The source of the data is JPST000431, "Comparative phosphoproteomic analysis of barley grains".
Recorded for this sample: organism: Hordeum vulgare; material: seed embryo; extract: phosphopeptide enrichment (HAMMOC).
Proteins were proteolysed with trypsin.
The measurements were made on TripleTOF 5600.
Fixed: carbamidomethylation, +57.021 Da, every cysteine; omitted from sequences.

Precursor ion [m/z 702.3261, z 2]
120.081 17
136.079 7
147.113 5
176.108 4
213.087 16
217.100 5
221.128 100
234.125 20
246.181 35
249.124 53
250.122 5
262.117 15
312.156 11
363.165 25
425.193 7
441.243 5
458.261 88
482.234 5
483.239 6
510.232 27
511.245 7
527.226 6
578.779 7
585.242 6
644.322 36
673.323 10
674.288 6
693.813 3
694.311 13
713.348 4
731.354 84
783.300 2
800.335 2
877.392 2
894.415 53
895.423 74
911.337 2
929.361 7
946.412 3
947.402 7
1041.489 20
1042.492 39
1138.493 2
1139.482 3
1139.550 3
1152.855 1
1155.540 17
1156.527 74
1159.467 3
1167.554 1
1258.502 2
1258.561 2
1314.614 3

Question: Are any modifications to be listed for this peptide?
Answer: No reportable modification.

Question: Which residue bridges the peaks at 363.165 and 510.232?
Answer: They sit 147.067 apart, and that matches phenylalanine (F) (residue mass 147.068).

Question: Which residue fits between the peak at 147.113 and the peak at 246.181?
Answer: Spacing 99.068 -> valine (V), residue mass 99.068.

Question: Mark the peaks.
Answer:
y1	147.113
y2	246.181
y4	458.261
y6	644.322
y7	731.354
y8	894.415
y9	1041.489
y10	1155.540
b2	249.124
b3	363.165
b4	510.232
y7-H2O	713.348
y8-NH3	877.392
y10-NH3	1138.493
b7-NH3	800.335
b8-NH3	929.361
a2	221.128
precursor-NH3++	693.813
int. PD	213.087
int. FN-CO	234.125
int. FN	262.117
int. PDV	312.156
Imm-F	120.081
Imm-Y	136.079

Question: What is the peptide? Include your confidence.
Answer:
1. TFNFYSGEPDVK | 0.99

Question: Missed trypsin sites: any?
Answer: No site was missed.